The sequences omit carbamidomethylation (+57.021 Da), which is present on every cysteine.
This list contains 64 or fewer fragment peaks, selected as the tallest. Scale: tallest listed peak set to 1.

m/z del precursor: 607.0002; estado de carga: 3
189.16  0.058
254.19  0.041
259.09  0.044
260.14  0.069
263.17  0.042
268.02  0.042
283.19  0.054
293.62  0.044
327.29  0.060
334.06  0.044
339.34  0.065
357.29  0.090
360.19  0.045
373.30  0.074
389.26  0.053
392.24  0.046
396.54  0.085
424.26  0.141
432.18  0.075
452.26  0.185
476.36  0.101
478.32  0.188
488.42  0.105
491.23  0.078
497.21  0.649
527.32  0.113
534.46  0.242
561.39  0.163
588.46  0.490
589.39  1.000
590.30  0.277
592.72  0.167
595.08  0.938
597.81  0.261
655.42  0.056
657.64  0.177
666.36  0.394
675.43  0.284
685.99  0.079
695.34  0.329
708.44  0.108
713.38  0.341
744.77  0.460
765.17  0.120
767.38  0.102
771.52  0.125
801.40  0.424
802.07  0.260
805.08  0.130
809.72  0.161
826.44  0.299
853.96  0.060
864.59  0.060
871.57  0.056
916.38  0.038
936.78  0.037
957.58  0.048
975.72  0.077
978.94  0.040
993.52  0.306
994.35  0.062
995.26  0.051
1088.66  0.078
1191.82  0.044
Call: EAVGIQDLPSTLYTALK
Match confidence: 0.99
Modified residues: none | Formula: C82H135N19O27 | Monoisotopic mass: 1817.9775 Da | Precursor error: +0.7 ppm | Share of listed intensity explained: 46% | Backbone bonds with an ion: 8 of 16 | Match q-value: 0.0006 | Observed mass: 1817.979 Da | Order not shown by the fragments: E1-I5, Q6-D7, P9-T11, L16-K17
Labelled peaks:
189.16  0.058 <?>
254.19  0.041 <?>
259.09  0.044 <?>
260.14  0.069 <y2>
263.17  0.042 <?>
268.02  0.042 <?>
283.19  0.054 <?>
293.62  0.044 <?>
327.29  0.060 <?>
334.06  0.044 <?>
339.34  0.065 <?>
357.29  0.090 <b4 or b7++>
360.19  0.045 <?>
373.30  0.074 <?>
389.26  0.053 <?>
392.24  0.046 <?>
396.54  0.085 <?>
424.26  0.141 <?>
432.18  0.075 <y4>
452.26  0.185 <b5-H2O>
476.36  0.101 <?>
478.32  0.188 <?>
488.42  0.105 <y9-H2O++>
491.23  0.078 <?>
497.21  0.649 <y9++>
527.32  0.113 <?>
534.46  0.242 <?>
561.39  0.163 <?>
588.46  0.490 <?>
589.39  1.000 <?>
590.30  0.277 <?>
592.72  0.167 <?>
595.08  0.938 <y5>
597.81  0.261 <?>
655.42  0.056 <?>
657.64  0.177 <?>
666.36  0.394 <y12-H2O++>
675.43  0.284 <y12++>
685.99  0.079 <?>
695.34  0.329 <b7-H2O>
708.44  0.108 <y6>
713.38  0.341 <b7>
744.77  0.460 <b14++>
765.17  0.120 <?>
767.38  0.102 <?>
771.52  0.125 <b15-H2O++>
801.40  0.424 <?>
802.07  0.260 <?>
805.08  0.130 <?>
809.72  0.161 <y7 or y15++>
826.44  0.299 <b8>
853.96  0.060 <?>
864.59  0.060 <?>
871.57  0.056 <?>
916.38  0.038 <?>
936.78  0.037 <?>
957.58  0.048 <?>
975.72  0.077 <?>
978.94  0.040 <?>
993.52  0.306 <y9>
994.35  0.062 <y9 13C>
995.26  0.051 <?>
1088.66  0.078 <y10-H2O>
1191.82  0.044 <?>

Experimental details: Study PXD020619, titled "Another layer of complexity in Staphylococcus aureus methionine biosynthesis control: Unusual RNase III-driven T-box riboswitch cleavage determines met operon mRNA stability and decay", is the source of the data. The sample derives from Staphylococcus aureus subsp. aureus str. Newman. Conditions of this sample: strain: Newman; material: cells; medium: chemically defined medium without methionine; treatment: methionine addition after methionine deprivation; dose: 10 mM methionine. Digested with trypsin. MS2 resolution: low (0.5 m/z tolerance).